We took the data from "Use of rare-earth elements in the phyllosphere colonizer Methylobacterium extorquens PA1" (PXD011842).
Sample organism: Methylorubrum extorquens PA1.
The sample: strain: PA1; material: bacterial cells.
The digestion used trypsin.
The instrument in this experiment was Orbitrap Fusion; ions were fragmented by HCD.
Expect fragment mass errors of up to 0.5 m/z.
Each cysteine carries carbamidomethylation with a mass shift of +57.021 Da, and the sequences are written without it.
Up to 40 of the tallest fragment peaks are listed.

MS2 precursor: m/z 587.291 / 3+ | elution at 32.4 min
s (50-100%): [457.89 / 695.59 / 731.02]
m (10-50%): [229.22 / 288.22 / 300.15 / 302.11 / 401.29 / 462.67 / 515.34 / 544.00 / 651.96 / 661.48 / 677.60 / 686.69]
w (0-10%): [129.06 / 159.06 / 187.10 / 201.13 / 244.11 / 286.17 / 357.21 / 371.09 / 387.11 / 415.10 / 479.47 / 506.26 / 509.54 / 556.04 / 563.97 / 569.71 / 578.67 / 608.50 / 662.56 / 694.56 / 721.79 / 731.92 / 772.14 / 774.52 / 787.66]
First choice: ADIASSEGN(deam)GTARPSLGR - 0.40 or something else - 0.60
Precursor neutral mass: 1758.851 Da
Fragment assignments:
457.89  y9^2
515.34  y10^2
544.00  y11^2
608.50  y12^2
651.96  y13^2
695.59  y14^2
187.10  b2
300.15  b3
371.09  b4
506.26  y10-H2O^2
721.79  y15-H2O^2
159.06  a2
731.02  y15^2 or b8